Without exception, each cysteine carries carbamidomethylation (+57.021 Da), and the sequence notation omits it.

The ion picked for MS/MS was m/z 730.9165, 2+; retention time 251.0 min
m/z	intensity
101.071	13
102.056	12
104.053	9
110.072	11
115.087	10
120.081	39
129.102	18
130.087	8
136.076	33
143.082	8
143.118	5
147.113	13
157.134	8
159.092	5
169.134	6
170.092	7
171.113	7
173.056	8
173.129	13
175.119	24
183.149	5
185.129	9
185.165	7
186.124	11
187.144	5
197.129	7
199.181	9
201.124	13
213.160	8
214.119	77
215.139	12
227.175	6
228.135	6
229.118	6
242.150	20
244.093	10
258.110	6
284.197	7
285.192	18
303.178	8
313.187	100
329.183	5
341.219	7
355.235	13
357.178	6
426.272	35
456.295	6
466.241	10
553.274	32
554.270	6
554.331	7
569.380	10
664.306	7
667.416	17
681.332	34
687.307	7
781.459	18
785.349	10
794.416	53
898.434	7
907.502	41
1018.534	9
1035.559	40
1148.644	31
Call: [Carbamyl]-GLVLQLIQSYQR (prob. 0.99)
PTMs: carbamylation on the N-terminus; Molecular formula: C65H109N19O19; Theoretical neutral mass: 1459.8147 Da; Mass error: +2.6 ppm; Share of listed intensity explained: 66%; From protein: Sentrin-specific protease 3 (SENP3, Q9H4L4); Protein's organism: Homo sapiens; Stretches of unproven order: G1-L2
Peak annotations: y1 at 175.119; y2 at 303.178; y3 at 466.241; y4 at 553.274; y5 at 681.332; y6 at 794.416; y7 at 907.502; y8 at 1035.559; y9 at 1148.644; b2 at 214.119; b3 at 313.187; b4 at 426.272; b5 at 554.331; b6 at 667.416; y5-NH3 at 664.306; y8-NH3 at 1018.534; a2 at 186.124; a3 at 285.192; int LV-CO at 185.165; int LI-CO at 199.181; int LV at 213.160; int LI at 227.175; int LQ at 242.150; int IQS at 329.183; int VLQ at 341.219; int LQL at 355.235; imm. Q at 101.071; imm. Y at 136.076

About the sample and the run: The sample is from Homo sapiens. Digestion enzyme: trypsin. The method of fragmentation was HCD.